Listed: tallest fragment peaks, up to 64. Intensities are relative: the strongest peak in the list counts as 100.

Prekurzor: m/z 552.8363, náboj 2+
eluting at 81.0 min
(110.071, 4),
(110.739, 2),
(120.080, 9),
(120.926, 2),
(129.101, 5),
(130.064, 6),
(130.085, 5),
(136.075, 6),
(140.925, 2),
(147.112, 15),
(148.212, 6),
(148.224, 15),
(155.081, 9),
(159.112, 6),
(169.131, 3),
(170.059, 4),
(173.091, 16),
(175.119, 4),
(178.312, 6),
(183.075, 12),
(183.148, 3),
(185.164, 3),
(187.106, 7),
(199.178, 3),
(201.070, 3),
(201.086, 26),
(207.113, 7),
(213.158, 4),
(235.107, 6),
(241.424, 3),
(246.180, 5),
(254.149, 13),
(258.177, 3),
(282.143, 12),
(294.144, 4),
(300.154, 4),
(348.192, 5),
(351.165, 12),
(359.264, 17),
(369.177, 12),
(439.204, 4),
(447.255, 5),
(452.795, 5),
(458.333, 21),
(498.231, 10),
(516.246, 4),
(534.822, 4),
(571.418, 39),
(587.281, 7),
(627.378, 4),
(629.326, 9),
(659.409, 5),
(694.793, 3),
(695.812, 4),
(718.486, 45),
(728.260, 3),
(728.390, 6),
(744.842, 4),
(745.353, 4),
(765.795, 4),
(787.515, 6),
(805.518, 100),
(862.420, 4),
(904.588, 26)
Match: EAVSFLVLVK
Probability: 0.99
Alternatives: none in contention
Theoretical neutral mass: 1103.6590 Da
Precursor mass error: -0.9 ppm
Backbone bonds with an ion: 8 of 9
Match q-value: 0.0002
Assignments: [(120.08, "imm(F)"), (129.10, "y1-H2O"), (130.09, "y1-NH3"), (147.11, "y1"), (159.11, "VS-CO internal"), (173.09, "a2"), (183.08, "b2-H2O"), (185.16, "LV-CO internal"), (187.11, "VS internal"), (201.09, "b2"), (207.11, "SF-CO internal"), (213.16, "LV internal"), (235.11, "SF internal"), (246.18, "y2"), (282.14, "b3-H2O"), (300.15, "b3"), (348.19, "SFL internal"), (359.26, "y3"), (369.18, "b4-H2O"), (447.26, "VSFL internal"), (452.80, "y8²⁺"), (458.33, "y4"), (516.25, "b5-H2O"), (571.42, "y5"), (629.33, "b6-H2O"), (718.49, "y6"), (728.39, "b7-H2O"), (787.52, "y7-H2O"), (805.52, "y7"), (904.59, "y8")]

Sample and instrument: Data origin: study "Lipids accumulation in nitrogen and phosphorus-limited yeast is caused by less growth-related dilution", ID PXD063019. Species in the dataset: Yarrowia lipolytica and Rhodotorula toruloides. Sample details: strain: IFO0880; material: cells; method: label-free data-dependent acquisition, Orbitrap Fusion Lumos. Digestion of the proteins employed trypsin. Fragmentation technique: HCD.